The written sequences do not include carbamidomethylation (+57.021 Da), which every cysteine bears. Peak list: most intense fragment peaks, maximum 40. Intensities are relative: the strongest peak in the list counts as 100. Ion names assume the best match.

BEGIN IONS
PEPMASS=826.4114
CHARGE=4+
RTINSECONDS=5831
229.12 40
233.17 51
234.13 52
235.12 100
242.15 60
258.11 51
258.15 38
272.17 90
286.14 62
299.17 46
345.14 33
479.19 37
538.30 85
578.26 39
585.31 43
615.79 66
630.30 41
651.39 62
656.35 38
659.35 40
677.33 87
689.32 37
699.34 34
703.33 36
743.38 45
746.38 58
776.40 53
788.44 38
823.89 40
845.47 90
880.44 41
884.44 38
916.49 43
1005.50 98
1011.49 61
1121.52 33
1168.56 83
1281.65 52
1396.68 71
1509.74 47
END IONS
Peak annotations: 538.30 -> y4; 651.39 -> y5; 788.44 -> y6; 845.47 -> y7; 1005.50 -> y8; 1168.56 -> y9; 1281.65 -> y10; 1396.68 -> y11; 286.14 -> b3; 1121.52 -> b11; 703.33 -> b13++; 823.89 -> b15++; 1011.49 -> b18++; 746.38 -> y12-H2O++; 884.44 -> y14-NH3++; 258.15 -> a3; 229.12 -> internal ID; 235.12 -> internal PH; 242.15 -> internal IQ; 258.11 -> internal GEA
Candidate sequences:
1) VGEAPHVMENGHFIQFIDLYCGHIYLSR | 0.90
Molecular formula: C150H220N40O41S2; Calculated monoisotopic mass: 3301.5801 Da; Precursor error: +11.0 ppm; Explained intensity: 55%; Bond coverage: 12 of 27; Organism: Kuenenia stuttgartiensis

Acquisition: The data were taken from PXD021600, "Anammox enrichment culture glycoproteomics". The study's record names Candidatus Kuenenia stuttgartensis and Candidatus Brocadia sapporoensis. Sample conditions: material: enrichment culture biomass. The peptides result from digestion with trypsin. Tandem mass spectra were obtained on Q Exactive by means of HCD fragmentation.